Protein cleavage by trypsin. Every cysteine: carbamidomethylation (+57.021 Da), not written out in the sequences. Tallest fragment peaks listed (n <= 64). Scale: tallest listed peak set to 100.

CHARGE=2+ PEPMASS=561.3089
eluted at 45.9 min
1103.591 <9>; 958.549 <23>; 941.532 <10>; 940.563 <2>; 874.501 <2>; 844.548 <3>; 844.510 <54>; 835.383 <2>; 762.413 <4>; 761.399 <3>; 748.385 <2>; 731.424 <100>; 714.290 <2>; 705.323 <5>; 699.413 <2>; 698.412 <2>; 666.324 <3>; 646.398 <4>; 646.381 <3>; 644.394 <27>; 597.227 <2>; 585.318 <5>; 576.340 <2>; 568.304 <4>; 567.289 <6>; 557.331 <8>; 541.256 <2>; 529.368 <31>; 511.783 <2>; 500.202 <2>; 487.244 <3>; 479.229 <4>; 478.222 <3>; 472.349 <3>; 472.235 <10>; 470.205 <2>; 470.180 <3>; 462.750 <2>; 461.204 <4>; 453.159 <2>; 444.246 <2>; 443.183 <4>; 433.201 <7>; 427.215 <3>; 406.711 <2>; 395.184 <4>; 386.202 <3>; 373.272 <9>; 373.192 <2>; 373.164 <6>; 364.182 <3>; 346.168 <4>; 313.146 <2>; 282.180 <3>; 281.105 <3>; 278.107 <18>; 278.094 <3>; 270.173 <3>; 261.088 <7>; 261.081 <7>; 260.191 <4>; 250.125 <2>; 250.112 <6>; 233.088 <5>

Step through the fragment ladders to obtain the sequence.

Since the precursor at m/z 561.3089 has charge 2+, its neutral mass is 1120.603 Da.

y ions, from the C-terminus, starting at water plus a proton (19.018):
y? 472.349: +453.331 = a gap of unknown composition
y? 529.368: +57.019 = G
y? 644.394: +115.026 = D
y? 731.424: +87.030 = S
y? 844.510: +113.086 = L/I
y? 958.549: +114.039 = N
Subtracting the last y ion from MH+: 163.06 = Y

b series | from N-terminus | start H+ (1.007):
b2 278.107: +277.100 = perhaps N + Y (order unknown)
b4 478.222: +200.115 = perhaps L/I + S, or T + V (order unknown)

What the steps support is YNLSDG[453.331]; they leave the rest open. L stands for leucine or isoleucine, which have the same mass.

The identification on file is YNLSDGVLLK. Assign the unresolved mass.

VLLK accounts for the 453.331 gap (calc. 453.332).
The peptide's calculated mass is 1120.613 Da.

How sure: 99%
Identified fragments:
731.424 y7
844.510 y8
529.368 y5
644.394 y6
958.549 y9
278.107 b2
941.532 y9-17
261.088 b2-17
461.204 b4-17
478.222 b4
472.349 y4